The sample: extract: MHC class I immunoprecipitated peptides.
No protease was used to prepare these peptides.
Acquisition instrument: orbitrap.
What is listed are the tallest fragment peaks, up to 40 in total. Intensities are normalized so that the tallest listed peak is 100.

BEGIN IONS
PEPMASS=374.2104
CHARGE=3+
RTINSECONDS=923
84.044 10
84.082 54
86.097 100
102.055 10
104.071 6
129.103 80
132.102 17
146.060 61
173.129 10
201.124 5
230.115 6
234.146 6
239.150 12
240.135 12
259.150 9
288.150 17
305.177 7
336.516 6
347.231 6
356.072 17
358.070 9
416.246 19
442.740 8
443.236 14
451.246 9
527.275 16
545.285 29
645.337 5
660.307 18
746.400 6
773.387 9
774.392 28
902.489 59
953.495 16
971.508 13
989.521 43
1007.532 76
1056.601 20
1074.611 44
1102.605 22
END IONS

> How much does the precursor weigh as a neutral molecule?
It is 1119.609 Da, since (m/z − 1.00728) × 3 gives that value.

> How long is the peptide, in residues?
The peptide is 9 residues long.

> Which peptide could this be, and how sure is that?
RMKETQKSI
Certainty: 0.99
Other candidates: n/a

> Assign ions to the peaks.
86.10 is Imm-L/I; 902.49 is b7; 84.08 is Imm-K-17; 989.52 is b8; 545.29 is b4; 774.39 is b6; 416.25 is b3; 132.10 is y1; 288.15 is b2; 527.28 is b4-18; 443.24 is b7-17(2+); 971.51 is b8-18; 84.04 is Imm-E-18; 102.06 is Imm-E; 442.74 is b7-18(2+); 347.23 is y3; 230.12 is int TQ; 746.40 is a6; 201.12 is y2-18

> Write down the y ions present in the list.
y1 and y3.

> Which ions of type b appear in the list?
b2, b3, b4, b6, b7 and b8.

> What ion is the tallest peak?
The identity of the m/z 86.097 peak is Imm-L/I: the immonium ion of leucine or isoleucine.

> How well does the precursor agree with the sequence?
Calculation gives m/z 374.2096, hence an error of +2.1 ppm.